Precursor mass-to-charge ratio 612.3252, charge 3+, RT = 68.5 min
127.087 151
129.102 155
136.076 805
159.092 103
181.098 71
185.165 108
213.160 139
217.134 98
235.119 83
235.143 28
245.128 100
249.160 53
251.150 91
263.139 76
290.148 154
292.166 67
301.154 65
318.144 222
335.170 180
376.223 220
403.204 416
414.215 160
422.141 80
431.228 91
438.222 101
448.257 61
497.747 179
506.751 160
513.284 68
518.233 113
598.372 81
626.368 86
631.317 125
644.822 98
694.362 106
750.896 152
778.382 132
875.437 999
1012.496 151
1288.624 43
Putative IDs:
* [+43.0058]-YKLVYIHPFIDGNGR | 99%
Modifications: carbamylation on the N-terminus | Molecular formula: C86H127N23O22 | Calculated monoisotopic mass: 1833.9526 Da | Intensity explained: 83% | Backbone bonds with an ion: 9 of 14 | Protein match: Protein adenylyltransferase FICD (FICD, Q9BVA6) | Position in protein: 357-371
Matched peaks: {"136.076": "immonium Y", "185.165": "internal-LV-28", "213.160": "internal-LV", "217.134": "internal-PF-28", "235.119": "internal-HP", "235.143": "internal-VY-28", "245.128": "internal-PF", "251.150": "internal-IH", "263.139": "internal-VY", "318.144": "b(2)-17", "335.170": "b(2)", "376.223": "internal-LVY", "403.204": "y(4)", "414.215": "internal-YIH", "431.228": "b(3)-17", "438.222": "y(8)^2", "448.257": "b(3)", "497.747": "y(9)-18^2", "506.751": "y(9)^2", "513.284": "internal-VYIH", "518.233": "y(5)", "631.317": "y(6)", "644.822": "y(11)^2", "694.362": "y(12)^2", "750.896": "y(13)^2", "778.382": "y(7)", "875.437": "y(8)", "1012.496": "y(9)", "1288.624": "y(11)"}

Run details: The sample comes from Homo sapiens. Frag. method: HCD.